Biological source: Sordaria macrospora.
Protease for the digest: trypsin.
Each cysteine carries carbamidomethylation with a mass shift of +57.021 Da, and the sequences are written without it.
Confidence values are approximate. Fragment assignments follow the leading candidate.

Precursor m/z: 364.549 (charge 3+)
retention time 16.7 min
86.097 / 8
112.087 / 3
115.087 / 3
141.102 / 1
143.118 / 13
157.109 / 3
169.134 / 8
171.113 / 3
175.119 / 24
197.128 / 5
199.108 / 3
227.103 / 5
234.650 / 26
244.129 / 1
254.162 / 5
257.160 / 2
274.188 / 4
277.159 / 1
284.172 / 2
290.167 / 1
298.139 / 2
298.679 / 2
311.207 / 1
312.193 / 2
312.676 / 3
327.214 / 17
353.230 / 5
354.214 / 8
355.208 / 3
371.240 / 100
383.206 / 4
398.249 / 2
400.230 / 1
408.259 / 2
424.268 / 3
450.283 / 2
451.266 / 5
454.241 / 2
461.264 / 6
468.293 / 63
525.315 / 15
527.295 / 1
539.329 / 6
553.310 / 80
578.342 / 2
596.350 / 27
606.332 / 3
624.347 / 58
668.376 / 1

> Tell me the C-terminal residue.
R, arginine.

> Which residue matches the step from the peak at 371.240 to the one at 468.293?
Difference 97.053, in line with proline (P) (residue mass 97.053).

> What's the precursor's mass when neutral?
The neutral mass is 1090.625 Da, from (m/z − 1.00728) × 3.

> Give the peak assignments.
Imm-L/I (86.097), Imm-R-NH3 (112.087), a2 (143.118), y1-H2O (157.109), internal PV-CO (169.134), b2 (171.113), y1 (175.119), internal PV (197.128), internal PE-CO (199.108), internal PE (227.103), y4++ (234.650), internal RP (254.162), y2-NH3 (257.160), y2 (274.188), b5++ (277.159), internal PEA (298.139), b6++ (312.676), b3 (327.214), y3-H2O (353.230), y3-NH3 (354.214), y3 (371.240), internal RPE (383.206), b4 (424.268), y4-H2O (450.283), y4-NH3 (451.266), internal RPEA (454.241), y8++ (461.264), y4 (468.293), a5 (525.315), y5 (539.329), b5 (553.310), a6 (596.350), b6-H2O (606.332), b6 (624.347), y6 (668.376)

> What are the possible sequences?
  GLRPEAPPVR	99%

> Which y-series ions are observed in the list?
y1, y2, y3, y4, y5, y6 and y8.

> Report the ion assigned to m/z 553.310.
The ion observed at m/z 553.310 is b5. It represents the first 5 residues (GLRPE), charge 1+.

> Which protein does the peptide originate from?
MSS51 protein (SMACR_08833, A0A8S8ZBF9), residues 314 to 323.

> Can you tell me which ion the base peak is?
The peak at m/z 371.240 belongs to y3, i.e. the last 3 residues (PVR), charge 1+.